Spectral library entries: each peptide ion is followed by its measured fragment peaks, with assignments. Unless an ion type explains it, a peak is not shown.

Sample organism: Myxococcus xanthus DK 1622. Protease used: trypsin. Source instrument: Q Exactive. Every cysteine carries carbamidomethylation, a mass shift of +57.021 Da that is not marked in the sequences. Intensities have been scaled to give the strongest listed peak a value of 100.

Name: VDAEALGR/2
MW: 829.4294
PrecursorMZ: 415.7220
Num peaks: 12
72.082 100 immonium V
86.097 51 immonium L/I
88.040 16 immonium D
158.092 24 y1-NH3
175.119 27 y1
187.107 15 a2
215.102 21 b2
286.139 5 b3
345.224 5 y3
545.303 9 y5
616.340 21 y6
731.367 19 y7
Confidence: 0.99

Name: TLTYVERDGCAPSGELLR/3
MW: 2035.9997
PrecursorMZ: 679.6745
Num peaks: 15
175.119 28 y1
187.144 100 a2
197.128 18 b2-H2O
215.139 31 b2
286.150 11 int(ER)
298.177 8 b3-H2O
386.222 15 y7(2+)
665.829 8 y12(2+)
674.384 10 y6
730.351 11 y13(2+)
771.436 34 y7
779.886 27 y14(2+)
861.419 27 y15(2+)
911.942 64 y16(2+)
1059.521 18 y10
Confidence: 0.99

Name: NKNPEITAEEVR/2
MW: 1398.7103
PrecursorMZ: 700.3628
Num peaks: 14
175.119 11 y1
209.092 22 int(PE-H2O)
225.135 10 b2-H2O
226.118 23 b2-NH3
227.102 4 int(PE)
243.145 46 b2
274.187 10 y2
339.177 11 b3-H2O
340.159 8 b3-NH3
357.188 42 b3
704.356 15 y6
817.437 10 y7
1043.536 100 y9
1157.577 38 y10
Confidence: 0.99